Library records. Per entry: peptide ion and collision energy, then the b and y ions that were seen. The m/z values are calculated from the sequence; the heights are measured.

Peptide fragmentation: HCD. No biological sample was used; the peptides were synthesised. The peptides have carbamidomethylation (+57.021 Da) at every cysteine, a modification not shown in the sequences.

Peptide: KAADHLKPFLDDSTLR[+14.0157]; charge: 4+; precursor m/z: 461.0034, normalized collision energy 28
189.135 29 y1
200.139 2 b2
202.137 3 y3^2
245.653 2 y4^2
262.135 5 b5^2
271.176 2 b3
302.219 55 y2
318.677 1 b6^2
336.859 1 b9^3
382.724 2 b7^2
386.203 10 b4
403.266 83 y3
412.896 12 b11^3
431.251 2 b8^2
440.250 2 y11^3
451.238 6 b12^3
480.249 5 b13^3
485.937 2 y12^3
490.298 100 y4
504.785 24 b9^2
523.262 15 b5
561.327 11 b10^2
571.637 7 y15^3
603.330 5 y10^2
605.325 84 y5
618.840 14 b11^2
636.346 20 b6
676.354 13 b12^2
720.352 87 y6
764.441 8 b7
833.436 7 y7
1077.557 2 y9

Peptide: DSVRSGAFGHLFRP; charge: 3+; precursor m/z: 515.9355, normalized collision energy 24
335.195 67 y5^2
419.240 67 y3
507.741 100 b10^2
532.324 67 y4
564.283 33 b11^2
877.416 33 b9

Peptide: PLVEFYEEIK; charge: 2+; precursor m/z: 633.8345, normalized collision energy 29
147.113 20 y1
211.144 100 b2
260.197 21 y2
310.213 19 b3
439.255 20 b4
518.282 8 y4
586.324 6 b5
681.345 9 y5
828.414 12 y6
957.456 54 y7
1056.525 99 y8
1169.609 25 y9

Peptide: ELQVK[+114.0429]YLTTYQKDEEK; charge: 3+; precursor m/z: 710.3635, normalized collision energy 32
147.113 40 y1
203.103 6 y3^2
243.134 23 b2
276.155 41 y2
371.193 44 b3
388.693 3 y6^2
405.198 19 y3
470.225 18 y7^2
520.225 50 y4
520.748 28 y8^2
571.272 48 y9^2
627.814 26 y10^2
648.320 81 y5
677.356 6 b10^2
709.346 71 y11^2
712.399 6 b5
776.378 56 y6
830.415 100 y12^2
875.462 6 b6
879.949 74 y13^2
939.442 79 y7
943.978 25 y14^2
1000.520 5 y15^2
1040.490 77 y8
1141.537 99 y9
1254.621 55 y10
1417.685 41 y11
1659.822 4 y12

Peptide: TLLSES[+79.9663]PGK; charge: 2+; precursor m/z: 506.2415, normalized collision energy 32
147.113 16 y1
204.134 3 y2
215.139 97 b2
301.187 65 y3
328.223 5 b3
399.176 6 y7^2
468.185 10 y4
597.228 5 y5
684.260 61 y6
797.344 100 y7
910.428 3 y8

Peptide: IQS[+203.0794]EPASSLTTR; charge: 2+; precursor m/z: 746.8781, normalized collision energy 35
175.119 7 y1
242.150 34 b2
276.167 2 y2
377.214 3 y3
416.730 9 y8^2
490.298 2 y4
577.330 5 y5
664.362 8 y6
735.400 5 y7
832.452 100 y8
961.495 11 y9
1251.606 4 y10

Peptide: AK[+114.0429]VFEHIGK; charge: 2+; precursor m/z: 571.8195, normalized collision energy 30
147.113 10 y1
204.134 36 y2
314.182 22 b2
317.218 17 y3
413.251 16 b3
413.714 5 b6^2
454.277 19 y4
470.256 1 b7^2
498.767 2 b8^2
536.301 23 y8^2
560.319 3 b4
583.320 14 y5
689.362 4 b5
730.388 56 y6
826.421 15 b6
829.457 100 y7
939.505 16 b7
996.526 6 b8
1071.595 1 y8

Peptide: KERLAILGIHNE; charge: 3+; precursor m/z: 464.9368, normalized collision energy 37
148.060 26 y1
207.627 3 b3^2
262.103 38 y2
264.169 6 b4^2
299.687 29 b5^2
341.680 2 y6^2
356.229 19 b6^2
398.222 2 y7^2
399.162 100 y3
412.771 4 b7^2
414.246 11 b3
441.282 12 b8^2
490.282 3 y9^2
497.824 7 b9^2
512.246 7 y4
527.330 7 b4
566.353 3 b10^2
568.333 3 y10^2
569.268 37 y5
598.367 45 b5
632.854 4 y11^2
682.352 18 y6
711.451 26 b6
795.436 2 y7
824.535 2 b7
881.557 28 b8
994.641 7 b9

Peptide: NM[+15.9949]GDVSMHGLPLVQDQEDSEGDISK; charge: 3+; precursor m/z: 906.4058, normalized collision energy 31
147.113 33 y1
234.145 64 y2
262.086 61 b2
347.229 29 y3
434.134 27 b4
462.256 24 y4
473.181 30 b9^2
519.277 50 y5
529.723 28 b10^2
578.250 30 b11^2
735.352 83 y7
830.389 28 y15^2
850.379 68 y8
945.355 45 b9
979.421 57 y9
1058.439 100 b10
1107.480 28 y10
1222.507 62 y11
1268.576 33 b12
1350.566 43 y12
1449.634 34 y13

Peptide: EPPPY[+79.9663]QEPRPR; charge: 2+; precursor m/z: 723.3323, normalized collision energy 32
175.119 2 y1
227.103 8 b2
272.172 15 y2
324.155 3 b3
391.717 3 y6^2
525.326 41 y4
561.758 20 y8^2
610.285 100 y9^2
654.368 10 y5
658.811 29 y10^2
782.427 6 y6
792.296 2 b6
1025.456 6 y7
1122.509 32 y8
1219.562 45 y9
1271.546 1 b10

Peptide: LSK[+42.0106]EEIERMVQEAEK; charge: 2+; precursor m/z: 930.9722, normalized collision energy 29
147.113 49 y1
276.155 38 y2
347.193 77 y3
476.235 43 y4
500.271 14 b4
604.294 21 y5
629.329 49 b10^2
693.358 41 b11^2
757.880 49 b12^2
793.398 15 b13^2
830.914 63 y13^2
874.430 39 y14^2
1158.582 21 b9
1232.630 18 y10
1257.651 100 b10
1385.709 72 b11
1514.752 64 b12
1585.789 38 b13
1714.832 52 b14

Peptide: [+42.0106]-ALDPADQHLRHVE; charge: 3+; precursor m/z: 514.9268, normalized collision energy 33
148.060 3 y1
227.139 13 b2
247.129 5 y2
342.166 2 b3
384.188 6 y3
395.720 4 y6^2
459.749 6 y7^2
517.262 10 y8^2
540.289 11 y4
552.781 15 y9^2
601.307 100 y10^2
653.373 10 y5
658.821 12 y11^2
715.363 3 y12^2
790.432 11 y6
918.490 5 y7
1033.517 6 y8
1104.554 4 y9